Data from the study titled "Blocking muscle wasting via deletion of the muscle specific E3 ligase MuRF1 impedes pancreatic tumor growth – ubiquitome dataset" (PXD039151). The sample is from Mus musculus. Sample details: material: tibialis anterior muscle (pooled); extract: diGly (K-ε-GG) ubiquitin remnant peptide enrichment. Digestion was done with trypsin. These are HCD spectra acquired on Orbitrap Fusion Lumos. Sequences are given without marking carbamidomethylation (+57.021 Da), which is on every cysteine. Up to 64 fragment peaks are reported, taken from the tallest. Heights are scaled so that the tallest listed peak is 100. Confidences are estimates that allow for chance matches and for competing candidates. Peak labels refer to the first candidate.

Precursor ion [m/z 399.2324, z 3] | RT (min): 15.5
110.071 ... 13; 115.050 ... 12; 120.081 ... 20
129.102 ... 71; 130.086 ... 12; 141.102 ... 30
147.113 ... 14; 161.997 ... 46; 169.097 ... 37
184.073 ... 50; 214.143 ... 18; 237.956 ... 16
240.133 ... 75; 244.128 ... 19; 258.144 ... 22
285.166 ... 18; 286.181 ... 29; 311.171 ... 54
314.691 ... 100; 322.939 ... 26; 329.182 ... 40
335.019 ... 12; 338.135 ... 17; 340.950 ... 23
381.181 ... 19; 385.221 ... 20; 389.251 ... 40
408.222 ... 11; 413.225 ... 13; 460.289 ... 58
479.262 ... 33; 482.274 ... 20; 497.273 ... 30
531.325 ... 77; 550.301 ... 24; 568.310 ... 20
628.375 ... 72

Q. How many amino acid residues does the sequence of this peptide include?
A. Its length is 11 residues.

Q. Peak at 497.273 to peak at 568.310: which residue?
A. The step is 71.037; alanine (A) has residue mass 71.037 and matches it.

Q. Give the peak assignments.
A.
y1-H2O 129.102
y1-NH3 130.086
y1 147.113
b3-H2O²⁺ 169.097
b2-H2O 240.133
b2 258.144
int PAAA 311.171
y5²⁺ 314.691
int AAK(gg) 385.221
y2 389.251
b4-H2O 408.222
y3 460.289
b5-H2O 479.262
int PAAK(gg) 482.274
b5 497.273
y4 531.325
b6-H2O 550.301
b6 568.310
y5 628.375

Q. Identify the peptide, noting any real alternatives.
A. EKPAAAPAAK(gg)K - 95%

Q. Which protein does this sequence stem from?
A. Titin (Ttn, A2ASS6), residues 9325 to 9335.

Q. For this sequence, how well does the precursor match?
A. Against the calculated m/z of 399.2313, the error is +2.8 ppm.

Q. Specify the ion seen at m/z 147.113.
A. mz=147.113; ion=y1; description=the last residue (K), charge 1+